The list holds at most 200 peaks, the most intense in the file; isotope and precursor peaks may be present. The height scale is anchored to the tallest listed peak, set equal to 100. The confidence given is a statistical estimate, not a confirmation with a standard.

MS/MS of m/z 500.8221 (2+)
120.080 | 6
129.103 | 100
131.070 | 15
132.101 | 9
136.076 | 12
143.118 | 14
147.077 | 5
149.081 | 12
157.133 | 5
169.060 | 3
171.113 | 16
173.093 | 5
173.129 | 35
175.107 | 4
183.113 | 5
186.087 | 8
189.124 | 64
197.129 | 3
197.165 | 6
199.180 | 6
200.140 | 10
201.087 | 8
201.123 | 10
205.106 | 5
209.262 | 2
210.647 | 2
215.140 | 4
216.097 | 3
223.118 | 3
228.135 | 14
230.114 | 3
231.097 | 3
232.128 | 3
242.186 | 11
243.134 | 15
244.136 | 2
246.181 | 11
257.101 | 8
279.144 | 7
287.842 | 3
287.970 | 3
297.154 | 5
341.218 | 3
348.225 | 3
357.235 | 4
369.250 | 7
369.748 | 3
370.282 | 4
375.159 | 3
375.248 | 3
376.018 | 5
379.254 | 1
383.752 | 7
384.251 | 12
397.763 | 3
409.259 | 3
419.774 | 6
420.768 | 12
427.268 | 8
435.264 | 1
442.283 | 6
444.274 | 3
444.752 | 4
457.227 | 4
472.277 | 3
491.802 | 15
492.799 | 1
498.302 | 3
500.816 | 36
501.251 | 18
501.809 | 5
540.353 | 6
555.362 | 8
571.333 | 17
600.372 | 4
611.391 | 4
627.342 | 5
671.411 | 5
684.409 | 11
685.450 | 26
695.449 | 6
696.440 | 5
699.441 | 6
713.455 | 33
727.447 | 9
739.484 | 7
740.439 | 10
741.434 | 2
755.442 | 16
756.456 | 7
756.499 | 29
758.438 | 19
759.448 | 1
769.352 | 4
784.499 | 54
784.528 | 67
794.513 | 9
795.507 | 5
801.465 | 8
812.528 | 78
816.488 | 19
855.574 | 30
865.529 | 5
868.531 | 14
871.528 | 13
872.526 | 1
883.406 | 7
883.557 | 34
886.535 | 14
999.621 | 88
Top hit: KLKETLVAV
Match confidence: secure
Precursor mass error: -3.2 ppm | Source protein: Nesprin-1 (SYNE1, Q8NF91) | Residues: 7879-7887 | Organism: Homo sapiens | Observed mass: 999.630 Da
Interpreted peaks:
171.113,y2-H2O+
189.124,y2+
242.186,b2+
348.225,b6-H2O++
357.235,b6++
370.282,b3+
397.763,b7-H2O++
442.283,b8++
472.277,internal LKET
600.372,b5+
695.449,b6-H2O+
713.455,b6+
784.528,a7+
794.513,b7-H2O+
795.507,b7-NH3+
812.528,b7+
883.557,b8+
Likely interfering peptide: KLNAKLAEL (2+), giving y1+ 132.101, b4+ 427.268, b5+ 555.362, b7+ 739.484, y7+ 758.438, b8+ 868.531, y8+ 871.528

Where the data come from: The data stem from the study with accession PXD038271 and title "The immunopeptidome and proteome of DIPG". Organism(s): Homo sapiens. Cell pellets lysed in IGEPAL buffer; serial immunoaffinity capture (BB7.2 then W6/32); acid elution, 5 kDa filter, C18 desalting, iRT spike; nanoLC-MS/MS on Q Exactive Plus, DDA, HCD. Experimental condition: strain: SU-DIPG35; material: cultured cells; health: diffuse intrinsic pontine glioma; medium: tumor stem medium; extract: HLA-A2 peptide pull-down (BB7.2); method: Q Exactive Plus, nanoLC-MS/MS DDA. Protease digestion: not performed.